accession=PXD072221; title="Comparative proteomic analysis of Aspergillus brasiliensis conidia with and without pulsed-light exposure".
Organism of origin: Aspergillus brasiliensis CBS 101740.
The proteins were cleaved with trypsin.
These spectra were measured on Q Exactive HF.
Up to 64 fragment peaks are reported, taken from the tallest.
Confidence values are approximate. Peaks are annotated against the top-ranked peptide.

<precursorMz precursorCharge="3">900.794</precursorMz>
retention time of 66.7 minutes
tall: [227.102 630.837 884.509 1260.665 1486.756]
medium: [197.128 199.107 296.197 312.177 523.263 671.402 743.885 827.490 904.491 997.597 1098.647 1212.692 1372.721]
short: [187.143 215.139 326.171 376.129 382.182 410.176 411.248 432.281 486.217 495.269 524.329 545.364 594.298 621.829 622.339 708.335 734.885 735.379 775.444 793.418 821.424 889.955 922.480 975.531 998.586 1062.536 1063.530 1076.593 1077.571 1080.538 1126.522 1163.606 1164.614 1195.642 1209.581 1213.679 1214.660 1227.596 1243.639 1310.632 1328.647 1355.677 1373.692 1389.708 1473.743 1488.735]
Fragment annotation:
ion	m/z
y2 +HR	312.177
y3 +V	411.248
y4 +L	524.329
y5 +F	671.402
y7 +GV	827.490
y8 +G	884.509
y9 +L	997.597
y10 +T	1098.647
y11 +N	1212.692
y12 +C(+57.02)	1372.721
y13 +T	1473.743
y16++ +GTF	889.955
b4	410.176
b5 +L	523.263
b6 +A	594.298
b7 +N	708.335
b8 +L	821.424
b9 +T	922.480
b11 +GT	1080.538
b12 +F	1227.596
b13 +T	1328.647
y11-NH3	1195.642
y12-NH3	1355.677
b11-H2O	1062.536
b11-NH3	1063.530
b12-H2O	1209.581
b13-H2O	1310.632
a4	382.182
a5	495.269
TC(+57.02)N internal	376.129
Suggested sequence: GSQHLANLTGTFTC(+57.02)NTLGGVFLVHR (high)
Modified residues: carbamidomethylation on C14
Intensity explained: 40%
Backbone bonds with an ion: 18 of 24
Protein match: Cholesterol oxidase (ASPBRDRAFT_204420, A0A1L9URA2)
Observed mass: 2699.360 Da
Order taken from the database: G1-H4, G10-T11, G19-V20, H24-R25
Probable co-eluting peptide: LTVPEPSTAETELATLK [z=2] - b2 215.139, y4 432.281, y5 545.364, y8 904.491, y9 975.531, y11 1163.606, y12 1260.665, y13 1389.708, y14 1486.756